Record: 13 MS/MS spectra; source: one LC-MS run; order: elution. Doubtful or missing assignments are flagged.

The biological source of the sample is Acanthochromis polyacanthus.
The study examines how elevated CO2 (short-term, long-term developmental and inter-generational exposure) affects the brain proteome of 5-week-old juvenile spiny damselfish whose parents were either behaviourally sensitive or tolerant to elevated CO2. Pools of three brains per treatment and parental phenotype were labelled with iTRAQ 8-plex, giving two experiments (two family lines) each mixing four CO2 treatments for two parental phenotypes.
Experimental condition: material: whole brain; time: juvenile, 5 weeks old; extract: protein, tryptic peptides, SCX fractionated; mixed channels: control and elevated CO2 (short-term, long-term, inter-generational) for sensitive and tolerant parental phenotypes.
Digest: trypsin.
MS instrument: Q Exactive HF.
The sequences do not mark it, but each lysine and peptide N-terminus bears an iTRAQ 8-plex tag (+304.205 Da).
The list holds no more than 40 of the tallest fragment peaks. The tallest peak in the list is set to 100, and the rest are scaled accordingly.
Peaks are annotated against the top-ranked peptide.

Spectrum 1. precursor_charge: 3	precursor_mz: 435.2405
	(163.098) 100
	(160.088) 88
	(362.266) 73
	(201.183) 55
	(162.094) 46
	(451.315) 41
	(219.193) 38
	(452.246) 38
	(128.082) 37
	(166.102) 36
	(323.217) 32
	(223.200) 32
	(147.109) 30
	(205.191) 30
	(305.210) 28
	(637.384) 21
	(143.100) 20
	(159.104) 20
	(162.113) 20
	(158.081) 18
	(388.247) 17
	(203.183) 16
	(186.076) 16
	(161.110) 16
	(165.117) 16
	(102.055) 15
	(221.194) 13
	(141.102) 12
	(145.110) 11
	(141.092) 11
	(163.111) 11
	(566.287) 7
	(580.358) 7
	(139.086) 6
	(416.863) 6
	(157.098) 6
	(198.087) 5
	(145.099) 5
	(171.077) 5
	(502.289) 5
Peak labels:
  451.315 y1 +K
  580.358 y2 +E
  637.384 y3 +G
  452.246 b1 +M[Oxidation]
  102.055 immonium E
  305.210 intact tag
Top hit: M[Oxidation]SAGGEK, probability 90%

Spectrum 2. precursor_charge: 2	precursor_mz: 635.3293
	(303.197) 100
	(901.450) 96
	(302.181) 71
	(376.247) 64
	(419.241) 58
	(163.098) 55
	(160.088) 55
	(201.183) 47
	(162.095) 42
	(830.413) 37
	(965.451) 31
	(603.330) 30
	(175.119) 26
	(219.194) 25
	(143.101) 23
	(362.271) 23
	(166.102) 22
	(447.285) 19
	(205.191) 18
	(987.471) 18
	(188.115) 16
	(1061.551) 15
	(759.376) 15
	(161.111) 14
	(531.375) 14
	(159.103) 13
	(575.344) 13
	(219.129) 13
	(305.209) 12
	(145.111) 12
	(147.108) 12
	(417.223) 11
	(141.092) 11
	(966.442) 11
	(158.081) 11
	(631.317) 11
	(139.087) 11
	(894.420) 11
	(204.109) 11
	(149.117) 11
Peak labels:
  175.119 y1 +R
  894.420 y8
  376.247 b1 +A
  447.285 b2 +A
  575.344 b3 +Q
  631.317 y6-CH4SO
  759.376 y7-CH4SO
  830.413 y8-CH4SO
  603.330 parent-CH4SO^2
  305.209 intact tag
Top hit: AAQSTAM[Oxidation]NR, probability 90%

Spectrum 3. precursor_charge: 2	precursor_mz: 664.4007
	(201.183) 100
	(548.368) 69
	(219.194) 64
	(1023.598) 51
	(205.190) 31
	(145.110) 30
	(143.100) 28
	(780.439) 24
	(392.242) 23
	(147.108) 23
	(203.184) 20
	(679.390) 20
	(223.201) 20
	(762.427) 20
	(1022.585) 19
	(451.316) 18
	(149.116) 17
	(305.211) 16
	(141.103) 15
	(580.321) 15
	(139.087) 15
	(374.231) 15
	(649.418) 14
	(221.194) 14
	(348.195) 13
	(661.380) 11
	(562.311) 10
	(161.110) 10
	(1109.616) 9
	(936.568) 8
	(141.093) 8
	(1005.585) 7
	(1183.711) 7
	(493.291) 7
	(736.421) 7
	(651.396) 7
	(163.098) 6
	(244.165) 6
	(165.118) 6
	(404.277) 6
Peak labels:
  451.316 y1 +K
  548.368 y2 +P
  649.418 y3 +T
  936.568 y6 +TSV
  392.242 b1 +S
  493.291 b2 +T
  580.321 b3 +S
  679.390 b4 +V
  780.439 b5 +T
  562.311 b3-H2O
  661.380 b4-H2O
  762.427 b5-H2O
  651.396 a4
  305.211 intact tag
Top hit: STSVTPK, probability 90%

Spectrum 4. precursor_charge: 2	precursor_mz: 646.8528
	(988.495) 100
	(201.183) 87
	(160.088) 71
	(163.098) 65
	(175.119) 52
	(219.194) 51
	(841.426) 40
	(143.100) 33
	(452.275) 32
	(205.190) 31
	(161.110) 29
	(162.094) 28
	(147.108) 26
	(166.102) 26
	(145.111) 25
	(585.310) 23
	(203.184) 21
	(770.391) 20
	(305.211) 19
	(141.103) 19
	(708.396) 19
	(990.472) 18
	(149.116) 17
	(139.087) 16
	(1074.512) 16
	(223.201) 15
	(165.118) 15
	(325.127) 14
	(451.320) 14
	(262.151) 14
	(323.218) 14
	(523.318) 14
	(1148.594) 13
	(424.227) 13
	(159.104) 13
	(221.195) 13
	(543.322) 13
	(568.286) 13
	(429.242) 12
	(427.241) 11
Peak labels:
  175.119 y1 +R
  585.310 y5
  770.391 y7 +AN
  841.426 y8 +A
  523.318 b2 +FA
  708.396 b4 +AN
  568.286 y5-NH3
  305.211 intact tag
Top hit: FAANPNQAR, probability 99%

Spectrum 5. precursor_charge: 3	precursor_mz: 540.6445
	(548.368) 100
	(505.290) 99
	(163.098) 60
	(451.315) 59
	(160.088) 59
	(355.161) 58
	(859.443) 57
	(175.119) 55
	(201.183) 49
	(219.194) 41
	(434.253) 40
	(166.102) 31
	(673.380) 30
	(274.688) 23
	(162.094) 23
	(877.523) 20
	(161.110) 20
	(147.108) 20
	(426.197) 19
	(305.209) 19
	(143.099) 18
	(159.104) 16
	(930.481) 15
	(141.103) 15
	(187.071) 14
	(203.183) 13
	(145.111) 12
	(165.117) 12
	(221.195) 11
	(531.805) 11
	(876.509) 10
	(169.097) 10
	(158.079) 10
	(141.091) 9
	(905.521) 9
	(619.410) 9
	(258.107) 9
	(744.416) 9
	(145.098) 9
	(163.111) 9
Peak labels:
  451.315 y1 +K
  548.368 y2 +P
  274.688 y2^2
  619.410 y3 +A
  876.509 y6 +DAA
  434.253 b1 +E
  505.290 b2 +A
  673.380 b4 +PA
  744.416 b5 +A
  859.443 b6 +D
  930.481 b7 +A
  141.103 int(AP-CO)
  169.097 int(AP)
  187.071 int(AD)
  258.107 int(AAD)
  355.161 int(PAAD)
  426.197 int(PAADA)
  305.209 intact tag
Top hit: EAPAADAAAPK, probability 99%

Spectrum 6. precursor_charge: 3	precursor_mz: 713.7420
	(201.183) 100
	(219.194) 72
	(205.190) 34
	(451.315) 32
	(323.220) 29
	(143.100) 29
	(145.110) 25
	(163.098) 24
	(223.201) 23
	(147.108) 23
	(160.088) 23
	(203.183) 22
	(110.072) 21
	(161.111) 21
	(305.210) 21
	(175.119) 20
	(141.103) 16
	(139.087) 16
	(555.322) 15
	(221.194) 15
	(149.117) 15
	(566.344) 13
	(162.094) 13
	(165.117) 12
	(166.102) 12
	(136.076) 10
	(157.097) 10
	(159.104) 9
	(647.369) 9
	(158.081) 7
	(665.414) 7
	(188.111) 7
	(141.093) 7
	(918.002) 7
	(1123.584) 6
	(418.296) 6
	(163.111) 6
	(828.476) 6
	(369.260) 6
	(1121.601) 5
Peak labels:
  451.315 y1 +K
  566.344 y2 +D
  665.414 y3 +V
  828.476 y4 +Y
  369.260 b1^2 +K
  555.322 b5^2
  647.369 b7-H2O^2
  136.076 immonium Y
  305.210 intact tag
Top hit: KEGADTTYVDK, probability 90%

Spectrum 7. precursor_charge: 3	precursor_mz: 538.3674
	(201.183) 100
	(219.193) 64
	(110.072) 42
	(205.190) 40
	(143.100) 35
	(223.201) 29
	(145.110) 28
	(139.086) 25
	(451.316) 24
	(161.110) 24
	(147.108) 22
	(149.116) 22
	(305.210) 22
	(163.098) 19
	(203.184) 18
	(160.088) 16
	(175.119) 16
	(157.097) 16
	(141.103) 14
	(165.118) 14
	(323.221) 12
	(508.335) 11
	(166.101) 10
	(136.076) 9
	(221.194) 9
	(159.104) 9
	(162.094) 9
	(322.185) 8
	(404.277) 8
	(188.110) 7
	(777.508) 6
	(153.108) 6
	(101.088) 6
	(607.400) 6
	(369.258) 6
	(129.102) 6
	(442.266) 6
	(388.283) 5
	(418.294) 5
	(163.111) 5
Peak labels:
  451.316 y1 +K
  508.335 y2 +G
  607.400 y3 +V
  777.508 y5 +GI
  369.258 b1^2 +K
  305.210 intact tag
Top hit: KVGIVGK, probability 90%

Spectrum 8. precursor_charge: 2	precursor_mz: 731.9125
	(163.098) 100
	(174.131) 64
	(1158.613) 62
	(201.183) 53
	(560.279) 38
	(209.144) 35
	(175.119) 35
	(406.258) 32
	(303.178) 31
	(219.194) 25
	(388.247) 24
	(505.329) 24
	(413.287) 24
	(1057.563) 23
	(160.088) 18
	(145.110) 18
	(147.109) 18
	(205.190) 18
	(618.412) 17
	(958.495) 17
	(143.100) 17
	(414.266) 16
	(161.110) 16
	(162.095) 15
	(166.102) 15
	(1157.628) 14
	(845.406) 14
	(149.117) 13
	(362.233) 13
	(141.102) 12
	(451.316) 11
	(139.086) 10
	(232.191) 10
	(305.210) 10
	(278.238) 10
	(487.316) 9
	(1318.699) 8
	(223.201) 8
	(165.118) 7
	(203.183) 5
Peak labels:
  175.119 y1 +R
  303.178 y2 +Q
  560.279 y4 +QE
  845.406 y7 +IGD
  958.495 y8 +I
  1057.563 y9 +V
  406.258 b1 +T
  505.329 b2 +V
  618.412 b3 +I
  487.316 b2-H2O
  305.210 intact tag
Top hit: TVIIGDQEQR, probability 99%

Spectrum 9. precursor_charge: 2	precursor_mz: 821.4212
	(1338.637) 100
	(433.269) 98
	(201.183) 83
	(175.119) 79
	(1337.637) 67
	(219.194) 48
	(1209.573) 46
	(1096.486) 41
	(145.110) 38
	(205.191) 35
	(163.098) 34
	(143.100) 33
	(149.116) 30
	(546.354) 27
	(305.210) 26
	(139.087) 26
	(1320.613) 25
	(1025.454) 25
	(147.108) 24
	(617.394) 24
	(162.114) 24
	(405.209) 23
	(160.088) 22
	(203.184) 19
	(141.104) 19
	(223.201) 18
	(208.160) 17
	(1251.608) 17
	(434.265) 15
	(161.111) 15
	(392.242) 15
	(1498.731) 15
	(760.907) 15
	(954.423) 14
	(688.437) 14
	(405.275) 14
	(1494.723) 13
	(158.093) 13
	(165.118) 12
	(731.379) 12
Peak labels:
  175.119 y1 +R
  405.209 y3 +TE
  954.423 y7
  1025.454 y8 +A
  1096.486 y9 +A
  1209.573 y10 +L
  433.269 b1 +Q
  546.354 b2 +L
  617.394 b3 +A
  688.437 b4 +A
  158.093 y1-NH3
  405.275 a1
  305.210 intact tag
Top hit: QLAAYQEETER, probability 99%

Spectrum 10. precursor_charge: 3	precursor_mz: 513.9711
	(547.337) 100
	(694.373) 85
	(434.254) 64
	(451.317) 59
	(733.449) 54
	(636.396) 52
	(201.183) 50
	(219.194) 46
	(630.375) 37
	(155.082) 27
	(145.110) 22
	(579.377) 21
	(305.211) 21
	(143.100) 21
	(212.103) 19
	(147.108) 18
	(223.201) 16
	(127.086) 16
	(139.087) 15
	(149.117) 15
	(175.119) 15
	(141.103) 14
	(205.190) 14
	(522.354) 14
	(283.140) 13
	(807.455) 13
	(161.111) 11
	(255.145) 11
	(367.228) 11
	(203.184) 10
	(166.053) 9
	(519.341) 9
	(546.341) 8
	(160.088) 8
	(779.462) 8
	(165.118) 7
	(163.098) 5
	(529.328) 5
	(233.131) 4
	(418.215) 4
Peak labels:
  451.317 y1 +K
  522.354 y2 +A
  579.377 y3 +G
  636.396 y4 +G
  733.449 y5 +P
  367.228 y5^2
  434.254 b1 +E
  547.337 b2 +L
  694.373 b3 +M[Oxidation]
  807.455 b4 +I
  529.328 b2-H2O
  630.375 b3-CH4SO
  519.341 a2
  779.462 a4
  127.086 int(PG-CO)
  155.082 int(PG)
  212.103 int(PGG)
  283.140 int(PGGA)
  305.211 intact tag
Top hit: ELM[Oxidation]IPGGAK, probability 99%

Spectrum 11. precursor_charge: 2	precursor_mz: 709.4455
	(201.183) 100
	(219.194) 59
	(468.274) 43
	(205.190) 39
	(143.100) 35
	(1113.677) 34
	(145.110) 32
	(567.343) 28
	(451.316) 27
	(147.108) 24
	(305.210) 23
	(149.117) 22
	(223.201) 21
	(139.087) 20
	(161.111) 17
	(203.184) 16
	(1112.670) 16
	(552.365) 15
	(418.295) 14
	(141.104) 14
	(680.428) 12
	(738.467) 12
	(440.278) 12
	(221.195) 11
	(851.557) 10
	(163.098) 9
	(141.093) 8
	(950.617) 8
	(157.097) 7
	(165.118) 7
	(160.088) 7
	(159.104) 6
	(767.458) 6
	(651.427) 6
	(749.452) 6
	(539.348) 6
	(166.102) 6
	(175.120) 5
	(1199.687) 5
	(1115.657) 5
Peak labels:
  451.316 y1 +K
  552.365 y2 +T
  651.427 y3 +V
  738.467 y4 +S
  851.557 y5 +I
  950.617 y6 +V
  468.274 b1 +Y
  567.343 b2 +V
  680.428 b3 +I
  767.458 b4 +S
  749.452 b4-H2O
  440.278 a1
  539.348 a2
  305.210 intact tag
Top hit: YVISVTK, probability 99%

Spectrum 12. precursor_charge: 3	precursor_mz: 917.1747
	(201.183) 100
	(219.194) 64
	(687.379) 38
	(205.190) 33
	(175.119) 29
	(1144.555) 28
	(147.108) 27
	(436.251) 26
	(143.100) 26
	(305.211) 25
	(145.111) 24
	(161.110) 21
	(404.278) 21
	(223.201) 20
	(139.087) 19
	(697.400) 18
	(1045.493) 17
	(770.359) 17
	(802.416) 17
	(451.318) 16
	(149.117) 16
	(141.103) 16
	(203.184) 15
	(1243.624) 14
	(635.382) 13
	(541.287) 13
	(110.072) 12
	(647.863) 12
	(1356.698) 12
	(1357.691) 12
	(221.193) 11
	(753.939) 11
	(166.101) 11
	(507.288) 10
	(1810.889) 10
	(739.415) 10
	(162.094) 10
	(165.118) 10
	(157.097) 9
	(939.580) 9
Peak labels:
  175.119 y1 +R
  687.379 y6
  802.416 y7 +D
  1045.493 y9 +EN
  1144.555 y10 +V
  1243.624 y11 +V
  1356.698 y12 +L
  1810.889 y16
  436.251 b1 +M
  507.288 b2 +A
  939.580 b3 +K
  647.863 b6^2 +PEE
  697.400 b7^2 +V
  753.939 b8^2 +L
  305.211 intact tag
  1357.691 y12 isotope
Top hit: MAKPEEVLVVENDQGEVVR, probability 99%

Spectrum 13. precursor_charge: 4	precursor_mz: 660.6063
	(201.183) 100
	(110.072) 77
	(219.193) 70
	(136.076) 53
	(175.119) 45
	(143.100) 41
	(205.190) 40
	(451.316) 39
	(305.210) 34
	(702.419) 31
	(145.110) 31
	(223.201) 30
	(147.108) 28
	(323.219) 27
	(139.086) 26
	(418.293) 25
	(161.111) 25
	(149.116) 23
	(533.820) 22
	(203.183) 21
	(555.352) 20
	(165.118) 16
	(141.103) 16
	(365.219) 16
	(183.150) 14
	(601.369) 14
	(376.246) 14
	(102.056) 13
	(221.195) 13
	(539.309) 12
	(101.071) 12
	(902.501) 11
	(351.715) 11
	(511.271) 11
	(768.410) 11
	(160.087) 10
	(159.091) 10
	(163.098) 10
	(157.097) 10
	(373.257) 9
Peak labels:
  175.119 y1 +R
  511.271 y4 +AQH
  768.410 y7 +GSL
  101.071 immonium Q
  102.056 immonium E
  110.072 immonium H
  305.210 intact tag
Top hit: VKDVLMEFDADGSLAQHR, probability 60%